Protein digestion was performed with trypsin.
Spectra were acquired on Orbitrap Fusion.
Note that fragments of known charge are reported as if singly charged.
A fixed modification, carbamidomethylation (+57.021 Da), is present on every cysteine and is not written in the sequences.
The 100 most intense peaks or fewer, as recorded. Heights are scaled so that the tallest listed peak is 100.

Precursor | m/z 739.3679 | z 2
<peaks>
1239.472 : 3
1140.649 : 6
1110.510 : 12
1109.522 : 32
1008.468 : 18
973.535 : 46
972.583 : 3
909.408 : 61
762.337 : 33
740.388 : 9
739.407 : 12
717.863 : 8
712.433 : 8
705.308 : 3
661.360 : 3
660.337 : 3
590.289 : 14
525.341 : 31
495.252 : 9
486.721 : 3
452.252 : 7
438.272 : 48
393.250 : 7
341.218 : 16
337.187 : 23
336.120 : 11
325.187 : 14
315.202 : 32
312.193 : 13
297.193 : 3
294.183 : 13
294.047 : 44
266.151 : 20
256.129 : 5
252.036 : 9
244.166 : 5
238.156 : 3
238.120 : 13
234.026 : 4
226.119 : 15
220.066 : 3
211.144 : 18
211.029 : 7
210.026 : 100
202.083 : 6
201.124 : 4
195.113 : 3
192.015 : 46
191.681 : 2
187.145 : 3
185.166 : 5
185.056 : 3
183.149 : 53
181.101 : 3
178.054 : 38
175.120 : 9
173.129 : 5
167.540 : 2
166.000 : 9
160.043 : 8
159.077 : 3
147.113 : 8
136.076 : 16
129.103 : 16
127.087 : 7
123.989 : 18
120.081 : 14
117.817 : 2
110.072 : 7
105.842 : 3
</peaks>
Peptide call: GTPITVFGDGEQTR
Confidence in the match: 99%
Elemental formula: C63H100N18O23
Calculated monoisotopic mass: 1476.7209 Da
Matched intensity: 23%
Labelled peaks: immonium F = 120.081, b2 = 159.077, y1 = 175.120, b3-H2O = 238.120, b3 = 256.129, TPI-H2O internal = 294.183, TPI internal = 312.193, b5-H2O = 452.252, y5 = 590.289, y12²⁺ = 660.337, y6 = 705.308, y7 = 762.337, y8 = 909.408, y9 = 1008.468, y10 = 1109.522